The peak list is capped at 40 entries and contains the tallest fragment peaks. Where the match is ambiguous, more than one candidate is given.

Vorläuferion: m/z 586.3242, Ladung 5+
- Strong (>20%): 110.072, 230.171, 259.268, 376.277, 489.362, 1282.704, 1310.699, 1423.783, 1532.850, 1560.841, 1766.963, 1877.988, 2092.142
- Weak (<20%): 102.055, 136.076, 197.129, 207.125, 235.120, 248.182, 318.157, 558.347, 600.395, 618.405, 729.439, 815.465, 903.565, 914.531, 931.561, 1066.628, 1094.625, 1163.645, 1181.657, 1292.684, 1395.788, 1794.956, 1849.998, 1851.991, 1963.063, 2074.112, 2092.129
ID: (tmt)-IREFGVYSELHPHTLTAEEIK(tmt), high
PTMs: a TMT 6/10/11-plex tag on the N-terminus and a TMT 6/10/11-plex tag on K21
Chemical formula: C128[13C]8H213N31[15N]2O38
Calculated monoisotopic mass: 2926.5958 Da
Matched intensity: 84%
Bond coverage: 10 of 20
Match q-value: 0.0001
Source protein: GMP synthase [glutamine-hydrolyzing] (guaA, P29727)
Residues whose order the peaks leave open: I1-V6, P12-H13, T14-E18
What each peak is: {"102.055": "immonium E", "110.072": "immonium H", "136.076": "immonium Y", "207.125": "int. HP-28", "230.171": "cleaved tag", "235.120": "int. HP", "376.277": "y(1)", "489.362": "y(2)", "600.395": "y(3)-18", "618.405": "y(3)", "729.439": "y(4)-18", "815.465": "b(5)-17", "903.565": "a(6)", "914.531": "b(6)-17", "931.561": "b(6)", "1066.628": "a(7)", "1094.625": "b(7)", "1163.645": "b(8)-18", "1181.657": "b(8)", "1282.704": "a(9)", "1292.684": "b(9)-18", "1310.699": "b(9)", "1395.788": "a(10)", "1423.783": "b(10)", "1532.850": "a(11)", "1560.841": "b(11)", "1766.963": "a(13)", "1794.956": "b(13)", "1877.988": "b(14)-18", "2092.129": "b(16)-18"}

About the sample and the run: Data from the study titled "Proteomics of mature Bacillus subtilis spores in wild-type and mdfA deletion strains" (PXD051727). Sample origin: Bacillus subtilis PY79. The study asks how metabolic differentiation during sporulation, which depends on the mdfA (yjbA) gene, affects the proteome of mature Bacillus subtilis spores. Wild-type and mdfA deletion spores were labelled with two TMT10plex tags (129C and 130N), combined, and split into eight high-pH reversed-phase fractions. Recorded for this sample: strain: PY79; material: mature spores; extract: high pH reversed-phase peptide fraction; fraction: 4. The sample was digested using trypsin. Instrument for these spectra: Orbitrap Fusion.